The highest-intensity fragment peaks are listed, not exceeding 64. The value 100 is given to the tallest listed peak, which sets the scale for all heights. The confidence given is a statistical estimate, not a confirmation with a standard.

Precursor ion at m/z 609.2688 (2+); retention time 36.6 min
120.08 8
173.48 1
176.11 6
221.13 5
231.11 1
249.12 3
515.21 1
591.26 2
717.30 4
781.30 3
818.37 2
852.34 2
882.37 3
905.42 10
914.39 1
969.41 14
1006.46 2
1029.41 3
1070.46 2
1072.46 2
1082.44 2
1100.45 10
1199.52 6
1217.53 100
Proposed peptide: FTSSMRGM[Oxidation]DAV - 0.50; alternatively FTSSM[Oxidation]RGMDAV - 0.50
The doubt is over which residue is modified.
Taxon: Homo sapiens | Observed mass: 1216.523 Da
Fragment ions (best match):
mz,ion
120.08,imm. F
221.13,a2
231.11,b2-18
249.12,b2
515.21,b9(2+)
882.37,y8
905.42,y9-64
914.39,b8
969.41,y9
1006.46,y10-64
1029.41,b9
1070.46,y10
1072.46,a10
1082.44,b10-18
1100.45,b10
1217.53,parent

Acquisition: The biological source of the sample is Homo sapiens. Conditions of this sample: run type: fraction series; strain: SK-N-MC expressing HLA-A*02:01; material: cells; health: Ewing sarcoma; treatment: untreated; extract: HLA class I peptides (bb7.2 immunoprecipitation); fraction: 7. No protease step here; the peptides were measured undigested. The mass spectrometer was Orbitrap Fusion.